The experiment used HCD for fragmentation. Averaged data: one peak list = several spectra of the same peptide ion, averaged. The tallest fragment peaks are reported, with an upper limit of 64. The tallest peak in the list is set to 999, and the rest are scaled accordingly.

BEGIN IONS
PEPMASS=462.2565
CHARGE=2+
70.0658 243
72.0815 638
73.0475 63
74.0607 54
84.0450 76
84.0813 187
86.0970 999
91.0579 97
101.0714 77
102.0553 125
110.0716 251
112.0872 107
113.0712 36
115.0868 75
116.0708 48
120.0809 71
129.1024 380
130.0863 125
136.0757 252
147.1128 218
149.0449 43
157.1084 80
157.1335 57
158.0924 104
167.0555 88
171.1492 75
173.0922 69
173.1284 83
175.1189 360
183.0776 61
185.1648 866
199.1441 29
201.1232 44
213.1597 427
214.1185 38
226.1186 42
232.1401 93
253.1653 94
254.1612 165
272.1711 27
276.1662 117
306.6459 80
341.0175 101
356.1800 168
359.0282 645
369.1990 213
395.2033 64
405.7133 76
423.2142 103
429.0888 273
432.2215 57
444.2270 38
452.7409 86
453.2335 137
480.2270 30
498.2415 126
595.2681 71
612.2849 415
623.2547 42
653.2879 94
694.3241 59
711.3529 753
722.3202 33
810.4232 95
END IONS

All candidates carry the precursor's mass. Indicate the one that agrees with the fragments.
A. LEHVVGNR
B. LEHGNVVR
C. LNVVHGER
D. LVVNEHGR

LVVNEHGR, candidate D. Per candidate, the matched b and y ions number 3 for A, 3 for B, 4 for C and 11 for D.

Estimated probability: 99%
Peak annotations:
immonium V	72.0815
immonium E-H2O	84.0450
immonium L/I	86.0970
immonium E	102.0553
immonium H	110.0716
immonium R-NH3	112.0872
y1-H2O	157.1084
y1-NH3	158.0924
int(VV-CO)	171.1492
y1	175.1189
a2	185.1648
int(VV)	199.1441
b2	213.1597
int(VN)	214.1185
y2	232.1401
y5^2	306.6459
y6^2	356.1800
y3	369.1990
y7^2	405.7133
y4-H2O	480.2270
y4	498.2415
y5	612.2849
y6-NH3	694.3241
y6	711.3529
y7	810.4232